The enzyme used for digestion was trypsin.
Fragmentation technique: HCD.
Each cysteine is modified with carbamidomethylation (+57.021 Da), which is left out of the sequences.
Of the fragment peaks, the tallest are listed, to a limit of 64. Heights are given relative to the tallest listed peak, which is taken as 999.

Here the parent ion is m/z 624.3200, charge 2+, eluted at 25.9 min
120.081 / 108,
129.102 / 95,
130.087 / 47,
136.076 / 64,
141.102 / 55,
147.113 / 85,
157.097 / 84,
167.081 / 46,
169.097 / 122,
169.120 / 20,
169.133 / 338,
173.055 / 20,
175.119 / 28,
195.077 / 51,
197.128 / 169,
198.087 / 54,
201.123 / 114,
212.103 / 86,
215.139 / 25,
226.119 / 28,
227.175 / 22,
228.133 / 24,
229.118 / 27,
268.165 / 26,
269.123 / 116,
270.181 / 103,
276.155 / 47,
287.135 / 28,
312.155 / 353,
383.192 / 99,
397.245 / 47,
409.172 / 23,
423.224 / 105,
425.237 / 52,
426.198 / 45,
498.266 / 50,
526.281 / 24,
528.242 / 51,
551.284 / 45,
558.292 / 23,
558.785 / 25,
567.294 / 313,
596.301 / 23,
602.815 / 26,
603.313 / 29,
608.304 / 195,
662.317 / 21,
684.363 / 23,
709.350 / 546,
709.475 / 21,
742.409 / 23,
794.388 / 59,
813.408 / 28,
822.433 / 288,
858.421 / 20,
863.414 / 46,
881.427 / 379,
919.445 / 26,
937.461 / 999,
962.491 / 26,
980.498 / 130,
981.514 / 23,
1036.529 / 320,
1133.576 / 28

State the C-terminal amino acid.
The residue is lysine (K).

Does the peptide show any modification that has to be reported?
Yes, specifically carbamylation on the N-terminus.

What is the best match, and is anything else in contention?
1. (+43.01)-APVDITGQFEK: 99%

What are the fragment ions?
{"937.461": "y8", "709.350": "y6", "312.155": "int. PVD", "169.133": "int. PV-CO", "1036.529": "y9", "567.294": "y10^2", "822.433": "y7", "608.304": "y5", "197.128": "int. PV", "269.123": "int. TGQ-H2O", "201.123": "int. DI-CO", "120.081": "immonium F", "423.224": "y3", "129.102": "y1-H2O", "212.103": "b2", "147.113": "y1", "425.237": "int. PVDI", "276.155": "y2", "130.087": "y1-NH3", "426.198": "b4", "551.284": "y4", "287.135": "int. TGQ", "1133.576": "y10", "229.118": "int. DI", "919.445": "y8-H2O", "215.139": "int. IT", "558.785": "y10-NH3^2", "558.292": "y10-H2O^2"}

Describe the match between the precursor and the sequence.
Taking 624.3170 as the calculated m/z, the error equals +4.9 ppm.

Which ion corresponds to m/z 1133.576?
m/z: 1133.576 | Ion: y10 | Description: the last 10 residues (PVDITGQFEK), charge 1+

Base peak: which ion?
The peak at m/z 937.461 is y8: the last 8 residues (DITGQFEK), charge 1+.

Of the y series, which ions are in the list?
y1, y2, y3, y4, y5, y6, y7, y8, y9 and y10.